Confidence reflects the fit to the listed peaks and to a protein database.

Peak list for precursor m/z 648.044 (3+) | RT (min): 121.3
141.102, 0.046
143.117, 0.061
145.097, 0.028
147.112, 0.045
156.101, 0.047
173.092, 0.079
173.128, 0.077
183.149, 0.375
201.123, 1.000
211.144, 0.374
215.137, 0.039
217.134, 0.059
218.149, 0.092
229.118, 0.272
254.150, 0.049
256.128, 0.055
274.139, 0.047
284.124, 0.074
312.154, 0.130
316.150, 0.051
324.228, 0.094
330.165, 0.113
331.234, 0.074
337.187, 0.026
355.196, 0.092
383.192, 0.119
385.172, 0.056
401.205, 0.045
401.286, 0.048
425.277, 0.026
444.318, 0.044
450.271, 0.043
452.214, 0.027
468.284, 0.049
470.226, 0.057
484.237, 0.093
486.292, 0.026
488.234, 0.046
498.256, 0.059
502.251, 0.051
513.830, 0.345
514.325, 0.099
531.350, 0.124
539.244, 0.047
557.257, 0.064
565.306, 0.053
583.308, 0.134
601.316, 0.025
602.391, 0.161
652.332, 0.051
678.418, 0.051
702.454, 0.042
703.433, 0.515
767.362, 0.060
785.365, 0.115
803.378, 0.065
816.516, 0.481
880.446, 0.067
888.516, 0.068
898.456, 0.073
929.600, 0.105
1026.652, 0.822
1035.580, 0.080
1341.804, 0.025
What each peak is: 145.097 int(TA-CO), 147.112 y1, 173.092 int(TA), 183.149 int(IP-CO), 201.123 a2, 211.144 int(IP), 215.137 int(IT), 218.149 y2, 229.118 b2, 256.128 int(TAT-H2O), 274.139 int(TAT), 312.154 b3-H2O, 316.150 int(TVD), 324.228 int(IPL), 330.165 b3, 331.234 y3, 383.192 b4-H2O, 401.205 b4, 425.277 int(PLIT), 444.318 y4, 484.237 b5-H2O, 502.251 b5, 513.830 y10 2+, 514.325 y5-NH3, 531.350 y5, 583.308 b6-H2O, 601.316 b6, 602.391 y6, 703.433 y7, 785.365 b8-H2O, 803.378 b8, 816.516 y8, 898.456 b9-H2O, 929.600 y9, 1026.652 y10, 1341.804 y13
Hits:
- DITATVDSIPLITASILAK | 0.99
Formula: C87H152N20O29; Monoisotopic mass: 1941.1034 Da; Share of listed intensity explained: 81%; Bonds covered: 16 of 18; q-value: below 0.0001; Protein's organism: Escherichia coli; Neutral mass: 1941.110 Da; Order not shown by the fragments: D1-I2, D7-S8

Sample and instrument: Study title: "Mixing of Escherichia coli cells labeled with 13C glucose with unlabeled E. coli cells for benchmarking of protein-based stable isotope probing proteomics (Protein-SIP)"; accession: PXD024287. The sample originates from Escherichia coli. Experimental condition: strain: K-12; material: cell pellet; medium: M9 minimal medium with glucose. The protein sample was treated with trypsin for digestion. Precursors were fragmented using HCD; instrument: Q Exactive Plus.